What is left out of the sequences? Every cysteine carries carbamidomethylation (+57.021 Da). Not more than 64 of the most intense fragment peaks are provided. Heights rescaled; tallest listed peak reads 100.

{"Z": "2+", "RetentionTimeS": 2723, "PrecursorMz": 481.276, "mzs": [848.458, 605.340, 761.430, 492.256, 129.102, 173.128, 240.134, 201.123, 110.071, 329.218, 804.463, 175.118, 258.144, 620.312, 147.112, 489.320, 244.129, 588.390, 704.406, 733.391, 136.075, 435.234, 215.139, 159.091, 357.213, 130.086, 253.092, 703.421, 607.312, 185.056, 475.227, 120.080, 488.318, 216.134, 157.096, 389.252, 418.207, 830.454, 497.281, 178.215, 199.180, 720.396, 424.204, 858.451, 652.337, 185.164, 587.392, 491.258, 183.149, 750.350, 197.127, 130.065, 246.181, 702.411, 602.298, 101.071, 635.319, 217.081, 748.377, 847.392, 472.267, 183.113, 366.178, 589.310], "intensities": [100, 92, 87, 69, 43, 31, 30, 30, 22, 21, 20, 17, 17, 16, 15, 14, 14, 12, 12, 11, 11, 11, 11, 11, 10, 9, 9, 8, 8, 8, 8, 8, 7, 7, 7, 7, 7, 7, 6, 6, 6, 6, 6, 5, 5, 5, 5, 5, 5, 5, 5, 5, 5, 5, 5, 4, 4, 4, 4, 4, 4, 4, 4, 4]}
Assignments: y1 +R (175.118); y3 +PY (435.234); y4 +G (492.256); y5 +I (605.340); y6 +V (704.406); y7 +G (761.430); y8 +S (848.458); b2 +IS (201.123); b3 +G (258.144); b4 +V (357.213); y3-NH3 (418.207); y4-NH3 (475.227); y8-H2O (830.454); b2-H2O (183.113); b3-H2O (240.134); a2 (173.128); a4 (329.218); p-H2O²⁺ (472.267); internal GV-CO (129.102); internal GV (157.096); internal SGV (244.129); immonium Y (136.075)
Candidate: ISGVIGPYR, probability 99%
Molecular formula: C44H72N12O12
Calculated mass: 960.5393 Da
Intensity explained: 66%
Cleavages seen: 7 of 8
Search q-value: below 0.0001
Taxon: Homo sapiens
Measured neutral mass: 960.537 Da

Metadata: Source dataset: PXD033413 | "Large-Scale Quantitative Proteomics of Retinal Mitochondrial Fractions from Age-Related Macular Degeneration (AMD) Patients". This one is from Homo sapiens. Experimental condition: material: retinal pigment epithelium, organelle-enriched fraction; clinical group: no AMD (Minnesota Grading System stage 1). enzyme=trypsin. Run on Orbitrap Fusion Lumos.